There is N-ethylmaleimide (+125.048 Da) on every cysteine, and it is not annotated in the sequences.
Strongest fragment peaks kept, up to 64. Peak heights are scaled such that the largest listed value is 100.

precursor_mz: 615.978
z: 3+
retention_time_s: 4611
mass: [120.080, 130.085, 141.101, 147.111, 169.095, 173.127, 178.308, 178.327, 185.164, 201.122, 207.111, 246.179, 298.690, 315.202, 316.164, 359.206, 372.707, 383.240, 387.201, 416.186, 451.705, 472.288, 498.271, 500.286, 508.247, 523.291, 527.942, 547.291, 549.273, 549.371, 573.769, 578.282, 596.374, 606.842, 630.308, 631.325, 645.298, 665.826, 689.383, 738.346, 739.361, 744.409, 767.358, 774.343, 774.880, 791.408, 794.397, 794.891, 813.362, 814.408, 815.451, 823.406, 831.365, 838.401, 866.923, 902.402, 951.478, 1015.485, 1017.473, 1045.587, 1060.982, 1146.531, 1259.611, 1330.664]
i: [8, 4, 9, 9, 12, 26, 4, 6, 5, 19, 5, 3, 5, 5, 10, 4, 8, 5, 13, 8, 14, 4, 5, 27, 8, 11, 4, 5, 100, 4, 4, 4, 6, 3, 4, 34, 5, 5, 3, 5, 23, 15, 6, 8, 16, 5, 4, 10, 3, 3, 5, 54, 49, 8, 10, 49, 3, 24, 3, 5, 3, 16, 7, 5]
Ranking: {"LSPAFALMLAGEM(ox)DHVK": "firm"}
Modified residues: oxidation on M13; Theoretical neutral mass: 1844.9165 Da; Explained intensity: 81%; Bonds covered: 16 of 16; Protein match: BY PROTMAP: gi|472583183|gb|EMS20837.1| mitochondrial import receptor subunit TOM40 [Rhodosporidium toruloides NP11] gi|647397407|emb|CDR40390.1| RHTO0S05e02762g1_1 [Rhodosporidium toruloides] (FGENESH: predicted gene_6.424, A0A0K3CK86); Position in protein: 325-341; Organism: Rhodotorula toruloides; Residues whose order the peaks leave open: none
Interpreted peaks: 120.080 (imm(F)), 130.085 (y(1)-NH3), 141.101 (internal PA-CO), 147.111 (y(1)), 169.095 (internal PA), 173.127 (a(2)), 201.122 (b(2)), 246.179 (y(2)), 316.164 (internal PAF), 383.240 (y(3)), 387.201 (internal PAFA), 416.186 (y(7)++), 451.705 (y(8)++), 498.271 (y(4)), 500.286 (internal PAFAL), 508.247 (y(9)++), 549.273 (y(15)+++), 573.769 (y(10)++), 578.282 (y(16)+++), 630.308 (y(11)++), 631.325 (internal PAFALM), 645.298 (y(5)), 665.826 (y(12)++), 739.361 (y(13)++), 774.343 (y(6)), 774.880 (y(14)++), 791.408 (y(15)-CH4SO++), 813.362 (y(7)-H2O), 814.408 (y(15)-H2O++), 823.406 (y(15)++), 831.365 (y(7)), 838.401 (y(8)-CH4SO), 866.923 (y(16)++), 902.402 (y(8)), 1015.485 (y(9)), 1146.531 (y(10)), 1259.611 (y(11))

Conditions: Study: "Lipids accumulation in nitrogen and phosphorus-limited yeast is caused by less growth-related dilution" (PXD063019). Species in the dataset: Yarrowia lipolytica and Rhodotorula toruloides. Sample details: strain: IFO0880; material: cells; method: label-free data-dependent acquisition, Orbitrap Fusion Lumos. Digestion protease: trypsin. The data were collected using HCD fragmentation.